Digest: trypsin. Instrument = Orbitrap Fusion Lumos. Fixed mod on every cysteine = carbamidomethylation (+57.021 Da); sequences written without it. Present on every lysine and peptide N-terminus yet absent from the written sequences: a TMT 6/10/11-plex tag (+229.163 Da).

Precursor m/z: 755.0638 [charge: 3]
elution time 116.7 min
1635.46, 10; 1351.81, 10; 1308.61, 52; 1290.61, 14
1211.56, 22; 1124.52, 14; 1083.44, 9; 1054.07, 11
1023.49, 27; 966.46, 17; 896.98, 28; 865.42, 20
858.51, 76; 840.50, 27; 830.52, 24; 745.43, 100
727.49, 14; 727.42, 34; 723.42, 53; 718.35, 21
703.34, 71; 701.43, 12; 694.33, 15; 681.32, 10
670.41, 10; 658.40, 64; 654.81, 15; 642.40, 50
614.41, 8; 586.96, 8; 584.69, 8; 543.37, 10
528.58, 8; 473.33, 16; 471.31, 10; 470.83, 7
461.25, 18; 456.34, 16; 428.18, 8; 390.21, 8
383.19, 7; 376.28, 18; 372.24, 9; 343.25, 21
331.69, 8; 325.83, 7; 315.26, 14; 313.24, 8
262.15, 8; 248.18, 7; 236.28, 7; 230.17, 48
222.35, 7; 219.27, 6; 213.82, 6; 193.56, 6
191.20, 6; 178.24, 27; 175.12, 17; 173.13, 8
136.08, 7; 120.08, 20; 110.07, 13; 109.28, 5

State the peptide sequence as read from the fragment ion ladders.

Precursor (3+) at m/z 755.0638: neutral mass 2262.170 Da.

Stepping through the y ions from the C-terminus, beginning from water plus a proton (19.018):
y1 175.12: +156.10 = R
y2 262.15: +87.03 = S
y3 390.21: +128.06 = Q
y4 461.25: +71.04 = A
y6 718.35: +257.10 = a gap that fits A + W, or C(+57.02) + P, or E + Q (order open)
y7 865.42: +147.07 = F
y8 966.46: +101.04 = T
y9 1023.49: +57.03 = G
y10 1124.52: +101.03 = T
y11 1211.56: +87.04 = S
y12 1308.61: +97.05 = P
Delta (MH+ - last y): 954.57 = a stretch of undetermined residues

b series | from N-terminus | start H+ (1.007):
b1 343.25: +342.24 = L/I with the terminal +229.16
b2 456.34: +113.09 = L/I
b3 543.37: +87.03 = S
b4 658.40: +115.03 = D
b5 745.43: +87.03 = S
b6 858.51: +113.08 = L/I

Across the two ladders, b 858.51 to the complement of y 1308.61: 97.06 = P

So far the sequence reads LLSDSLPPSTGTF<257.10>AQSR, with masses in place of the unread parts. Each L may be isoleucine.

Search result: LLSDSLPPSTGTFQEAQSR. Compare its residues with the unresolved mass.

257.10 Da is QE, whose residues add up to 257.101.
The whole peptide comes to 2262.169 Da, against 2262.170 measured.

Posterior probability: 99%
Annotated peaks:
745.43 b5
858.51 b6
703.34 y13^2
658.40 b4
1308.61 y12
230.17 tag ion
727.42 b5-18
840.50 b6-18
1023.49 y9
830.52 a6
1211.56 y11
718.35 y6
343.25 b1
865.42 y7
120.08 imm(F)
461.25 y4
175.12 y1
966.46 y8
456.34 b2
654.81 y12^2
694.33 y13-18^2
1124.52 y10
315.26 a1
1290.61 y12-18
543.37 b3
262.15 y2
390.21 y3
383.19 int. PPST